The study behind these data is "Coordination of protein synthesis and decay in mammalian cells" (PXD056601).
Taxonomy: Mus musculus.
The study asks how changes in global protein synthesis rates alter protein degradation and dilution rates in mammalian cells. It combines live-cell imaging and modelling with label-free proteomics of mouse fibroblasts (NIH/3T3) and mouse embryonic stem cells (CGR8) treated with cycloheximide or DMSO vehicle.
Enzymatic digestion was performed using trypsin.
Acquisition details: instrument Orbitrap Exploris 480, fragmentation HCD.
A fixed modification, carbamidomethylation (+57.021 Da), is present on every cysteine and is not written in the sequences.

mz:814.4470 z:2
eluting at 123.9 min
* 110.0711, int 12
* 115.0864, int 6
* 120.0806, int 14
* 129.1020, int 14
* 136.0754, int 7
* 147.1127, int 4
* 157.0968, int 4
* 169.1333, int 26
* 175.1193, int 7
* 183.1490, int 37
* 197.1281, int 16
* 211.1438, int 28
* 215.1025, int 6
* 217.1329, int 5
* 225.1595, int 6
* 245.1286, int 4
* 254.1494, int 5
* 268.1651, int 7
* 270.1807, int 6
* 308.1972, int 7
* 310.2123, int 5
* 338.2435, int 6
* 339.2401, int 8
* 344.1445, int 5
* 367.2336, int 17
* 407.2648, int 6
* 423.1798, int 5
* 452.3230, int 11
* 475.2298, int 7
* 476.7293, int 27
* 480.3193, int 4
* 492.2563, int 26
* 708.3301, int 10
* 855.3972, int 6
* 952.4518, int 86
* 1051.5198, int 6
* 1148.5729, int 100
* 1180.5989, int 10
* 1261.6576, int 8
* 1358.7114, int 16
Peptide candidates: {"VGLPLPVPFSEPGYR": "99%"}
Mods: none | Elemental formula: C78H118N18O20 | Precursor mass error: +1.5 ppm | Bonds covered: 10 of 14 | From protein: Epidermal growth factor receptor kinase substrate 8-like protein 2 (Eps8l2, Q99K30) | Organism: Mus musculus | Neutral mass: 1626.879 Da | Residues whose order the peaks leave open: V1-G2, S10-E11, P12-Y14
Fragment annotation: 120.08 is immonium F; 129.10 is a_2; 136.08 is immonium Y; 157.10 is b_2; 169.13 is internal PV-CO; 175.12 is y_1; 183.15 is internal LP-CO; 197.13 is internal PV; 211.14 is internal LP; 217.13 is internal PF-CO; 245.13 is internal PF; 268.17 is internal GLP; 270.18 is b_3; 308.20 is internal PLP; 310.21 is internal LPV; 339.24 is a_4; 367.23 is b_4; 407.26 is internal PLPV; 452.32 is a_5; 475.23 is y_4-NH3; 476.73 is y_8++; 480.32 is b_5; 492.26 is y_4; 708.33 is y_6; 855.40 is y_7; 952.45 is y_8; 1051.52 is y_9; 1148.57 is y_10; 1261.66 is y_11; 1358.71 is y_12